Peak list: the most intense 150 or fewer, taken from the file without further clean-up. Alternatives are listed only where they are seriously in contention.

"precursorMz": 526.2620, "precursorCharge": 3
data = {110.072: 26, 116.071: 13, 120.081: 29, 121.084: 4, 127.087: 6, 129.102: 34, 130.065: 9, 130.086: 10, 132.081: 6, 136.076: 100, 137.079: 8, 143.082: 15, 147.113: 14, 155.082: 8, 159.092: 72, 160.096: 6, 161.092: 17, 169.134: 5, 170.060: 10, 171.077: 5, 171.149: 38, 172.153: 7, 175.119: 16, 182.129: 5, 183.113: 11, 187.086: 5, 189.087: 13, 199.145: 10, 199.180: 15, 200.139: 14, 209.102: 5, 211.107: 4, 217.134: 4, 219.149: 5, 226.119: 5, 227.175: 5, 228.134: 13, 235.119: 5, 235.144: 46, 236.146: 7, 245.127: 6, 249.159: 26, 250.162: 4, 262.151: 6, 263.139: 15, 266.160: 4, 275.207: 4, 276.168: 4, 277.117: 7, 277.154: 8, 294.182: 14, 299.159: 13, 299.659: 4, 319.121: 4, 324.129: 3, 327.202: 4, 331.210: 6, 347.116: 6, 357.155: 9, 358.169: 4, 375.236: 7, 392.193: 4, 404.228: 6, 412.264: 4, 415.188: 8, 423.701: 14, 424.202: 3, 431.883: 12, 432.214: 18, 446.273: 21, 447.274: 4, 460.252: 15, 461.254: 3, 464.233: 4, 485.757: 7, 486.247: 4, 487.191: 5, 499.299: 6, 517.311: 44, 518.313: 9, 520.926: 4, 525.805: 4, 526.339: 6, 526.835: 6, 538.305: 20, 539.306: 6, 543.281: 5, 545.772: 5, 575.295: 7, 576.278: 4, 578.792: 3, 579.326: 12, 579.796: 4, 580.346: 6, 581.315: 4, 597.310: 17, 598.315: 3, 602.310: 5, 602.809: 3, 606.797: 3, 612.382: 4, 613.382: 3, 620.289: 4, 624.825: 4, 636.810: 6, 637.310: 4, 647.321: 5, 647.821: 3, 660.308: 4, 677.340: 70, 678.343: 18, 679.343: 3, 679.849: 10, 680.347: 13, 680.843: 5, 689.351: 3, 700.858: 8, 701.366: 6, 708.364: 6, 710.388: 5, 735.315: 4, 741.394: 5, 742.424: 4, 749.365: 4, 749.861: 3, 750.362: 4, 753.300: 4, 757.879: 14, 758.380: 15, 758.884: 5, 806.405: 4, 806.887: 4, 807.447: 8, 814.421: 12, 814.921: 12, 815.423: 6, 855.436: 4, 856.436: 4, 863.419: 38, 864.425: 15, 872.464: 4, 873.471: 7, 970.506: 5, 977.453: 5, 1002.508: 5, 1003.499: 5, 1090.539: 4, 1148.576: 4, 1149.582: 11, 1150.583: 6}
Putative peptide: WPHADYPLHEVGR, 98%
Mods: none
Chemical formula: C73H101N21O19
Calculated monoisotopic mass: 1575.7583 Da
Precursor error: +3.7 ppm
Share of listed intensity explained: 25%
Bonds covered: 10 of 12
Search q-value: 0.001
Protein match: Catalase (katA, Q0RKZ4)
Taxon: Frankia alni
Order not fixed by the main ion series: A4-D5, V11-G12
Fragment annotation:
- y(1), 175.12
- y(3), 331.21
- y(4), 460.25
- y(5), 597.31
- y(5)^2+, 299.16
- y(6), 710.39
- y(7), 807.45
- y(7)^2+, 404.23
- y(8), 970.51
- y(8)^2+, 485.76
- y(10)^2+, 578.79
- y(11)^2+, 647.32
- y(11)^3+, 431.88
- y(12)^3+, 464.23
- internal HAD, 324.13
- internal HADY, 487.19
- immonium H, 110.07
- immonium Y, 136.08
- immonium W, 159.09
- immonium Y iso1, 137.08
- immonium W iso1, 160.10
- y(5)^2+ iso1, 299.66
- y(11)^3+ iso1, 432.21
- y(4) iso1, 461.25
- y(5) iso1, 598.32
- y(11)^2+ iso1, 647.82

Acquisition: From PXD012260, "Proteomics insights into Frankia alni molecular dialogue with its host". Source organism: Frankia alni ACN14a. Sample conditions: strain: ACN14a. Proteolysis: trypsin. Spectra were acquired on Q Exactive.